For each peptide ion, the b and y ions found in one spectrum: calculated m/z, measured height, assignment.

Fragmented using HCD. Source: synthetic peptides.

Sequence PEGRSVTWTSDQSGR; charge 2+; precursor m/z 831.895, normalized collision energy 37
718.8475 = 100.00 [y13^2]
447.2310 = 99.02 [y4]
1216.5593 = 66.99 [b11]
1223.5651 = 35.01 [y11]
1037.4647 = 31.01 [y9]
175.1190 = 24.00 [y1]
750.3376 = 20.00 [y7]
936.4170 = 20.00 [y8]
227.1026 = 16.00 [b2]
440.2252 = 16.00 [b4]
913.4526 = 9.00 [b8]
232.1404 = 8.00 [y2]
649.2900 = 8.00 [y6]
1136.5331 = 8.00 [y10]
284.1241 = 5.00 [b3]
319.1725 = 5.00 [y3]
562.2579 = 5.00 [y5]
1014.5003 = 5.00 [b9]

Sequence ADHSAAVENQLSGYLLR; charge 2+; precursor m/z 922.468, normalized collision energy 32
1192.6321 = 100.00 [y10]
553.2365 = 72.02 [b6]
324.1302 = 68.99 [b3]
1362.7375 = 64.99 [y12]
1291.7004 = 62.99 [y11]
1063.5895 = 49.00 [y9]
411.1623 = 48.00 [b4]
1433.7747 = 48.00 [y13]
482.1994 = 43.99 [b5]
1520.8068 = 42.99 [y14]
652.3049 = 37.01 [b7]
829.4365 = 37.01 [y15^2]
708.4039 = 32.01 [y6]
175.1190 = 23.00 [y1]
821.4880 = 23.00 [y7]
949.5466 = 18.99 [y8]
621.3719 = 17.00 [y5]
781.3475 = 14.00 [b8]
401.2871 = 13.00 [y3]
1023.4490 = 9.00 [b10]
288.2030 = 4.00 [y2]
895.3904 = 4.00 [b9]
1136.5331 = 3.00 [b11]

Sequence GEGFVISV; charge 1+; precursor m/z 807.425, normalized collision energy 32
391.1612 = 100.00 [b4]
490.2296 = 81.01 [b5]
244.0928 = 73.00 [b3]
187.0713 = 35.01 [b2]
205.1183 = 34.01 [y2]
603.3137 = 15.00 [b6]
318.2024 = 11.00 [y3]
690.3457 = 5.00 [b7]
118.0863 = 1.00 [y1]

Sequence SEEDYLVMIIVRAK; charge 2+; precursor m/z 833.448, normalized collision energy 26
830.5281 = 100.00 [y7]
929.5965 = 91.99 [y8]
586.4035 = 47.00 [y5]
699.4875 = 43.99 [y6]
1042.6805 = 40.99 [y9]
737.2988 = 34.01 [b6]
725.4103 = 30.00 [y12^2]
217.0819 = 28.00 [b2]
624.2148 = 26.00 [b5]
374.2510 = 20.00 [y3]
473.3195 = 20.00 [y4]
461.1514 = 18.99 [b4]
603.3755 = 18.99 [y10^2]
836.3672 = 18.99 [b7]
967.4077 = 16.00 [b8]
660.8890 = 14.00 [y11^2]
1205.7439 = 14.00 [y10]
1080.4918 = 13.00 [b9]
1320.7708 = 12.00 [y11]
147.1128 = 7.00 [y1]
789.9316 = 5.00 [y13^2]
1449.8134 = 5.00 [y12]
218.1499 = 4.00 [y2]
346.1245 = 4.00 [b3]
1193.5758 = 4.00 [b10]

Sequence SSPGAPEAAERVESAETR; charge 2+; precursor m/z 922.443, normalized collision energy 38
276.1666 = 100.00 [y2]
175.1190 = 36.01 [y1]
835.4106 = 36.01 [y16^2]
722.8550 = 30.00 [y13^2]
609.8073 = 25.00 [y11^2]
1568.7188 = 21.00 [b16]
563.2784 = 20.00 [y5]
791.3893 = 15.00 [y7]
329.1456 = 10.00 [b4]
692.3210 = 8.00 [y6]
878.9266 = 7.00 [y17^2]
1281.6069 = 7.00 [b13]
400.1827 = 6.00 [b5]

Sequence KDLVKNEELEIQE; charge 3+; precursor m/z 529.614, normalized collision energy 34
148.0604 = 100.00 [y1]
599.8193 = 60.01 [b10^2]
456.2816 = 35.01 [b4]
535.2980 = 25.00 [b9^2]
1198.6313 = 18.01 [b10]
244.1292 = 17.00 [b2]
656.3614 = 17.00 [b11^2]
478.7560 = 14.00 [b8^2]
357.2133 = 13.00 [b3]
276.1190 = 11.00 [y2]
956.5048 = 9.00 [b8]
1069.5887 = 8.00 [b9]
584.3766 = 5.00 [b5]
827.4622 = 5.00 [b7]
698.4196 = 3.00 [b6]
414.2347 = 2.00 [b7^2]
1311.7155 = 2.00 [b11]

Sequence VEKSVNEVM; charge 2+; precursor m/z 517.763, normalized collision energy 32
786.3992 = 100.00 [b7]
150.0583 = 91.02 [y1]
657.3566 = 37.01 [b6]
393.7032 = 26.00 [b7^2]
229.1183 = 25.00 [b2]
249.1267 = 25.00 [y2]
806.4077 = 18.99 [y7]
885.4677 = 11.00 [b8]
444.2453 = 9.00 [b4]
543.3137 = 8.00 [b5]
935.4503 = 7.00 [y8]
357.2133 = 5.00 [b3]
329.1819 = 4.00 [b6^2]
443.2375 = 2.00 [b8^2]

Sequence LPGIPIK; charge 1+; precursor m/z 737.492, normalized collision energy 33
357.2496 = 100.00 [y3]
268.1656 = 40.99 [b3]
211.1441 = 20.00 [b2]
147.1128 = 18.01 [y1]
624.4079 = 14.00 [y6]
381.2496 = 12.00 [b4]
260.1969 = 7.00 [y2]
527.3552 = 6.00 [y5]
478.3024 = 5.00 [b5]
470.3337 = 4.00 [y4]
591.3865 = 3.00 [b6]

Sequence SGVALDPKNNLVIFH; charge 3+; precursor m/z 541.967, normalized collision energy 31
541.3113 = 100.00 [y9^2]
156.0768 = 71.00 [y1]
244.1292 = 32.01 [b3]
303.1452 = 32.01 [y2]
690.8853 = 32.01 [y12^2]
416.2292 = 16.00 [y3]
315.1663 = 13.00 [b4]
515.2977 = 13.00 [y4]
655.3668 = 10.00 [y11^2]
856.4676 = 10.00 [y7]
145.0608 = 8.00 [b2]
598.8248 = 8.00 [y10^2]
492.7849 = 7.00 [y8^2]
1081.6152 = 5.00 [y9]
740.4196 = 4.00 [y13^2]
996.5109 = 4.00 [b10]
768.9303 = 3.00 [y14^2]
428.2504 = 2.00 [b5]
498.7591 = 2.00 [b10^2]
628.3817 = 2.00 [y5]
742.4246 = 2.00 [y6]
984.5625 = 2.00 [y8]
543.2773 = 1.00 [b6]
734.9116 = 1.00 [b14^2]
1109.5950 = 1.00 [b11]
1196.6422 = 1.00 [y10]

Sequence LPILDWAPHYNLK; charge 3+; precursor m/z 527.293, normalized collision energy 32
771.4148 = 100.00 [y6]
211.1441 = 62.99 [b2]
628.8248 = 58.01 [y10^2]
386.2110 = 43.99 [y6^2]
514.7692 = 25.00 [y8^2]
572.2827 = 25.00 [y9^2]
842.4519 = 25.00 [y7]
537.3031 = 22.00 [y4]
1143.5582 = 22.00 [y9]
324.2282 = 16.00 [b3]
685.3668 = 16.00 [y11^2]
674.3621 = 15.00 [y5]
1028.5312 = 14.00 [y8]
1256.6422 = 13.00 [y10]
147.1128 = 11.00 [y1]
733.8932 = 11.00 [y12^2]
374.2398 = 8.00 [y3]
337.6847 = 7.00 [y5^2]
421.7296 = 7.00 [y7^2]
552.3392 = 6.00 [b5]
260.1969 = 5.00 [y2]
660.8404 = 3.00 [b11^2]
437.3122 = 2.00 [b4]
738.4185 = 2.00 [b6]
809.4556 = 2.00 [b7]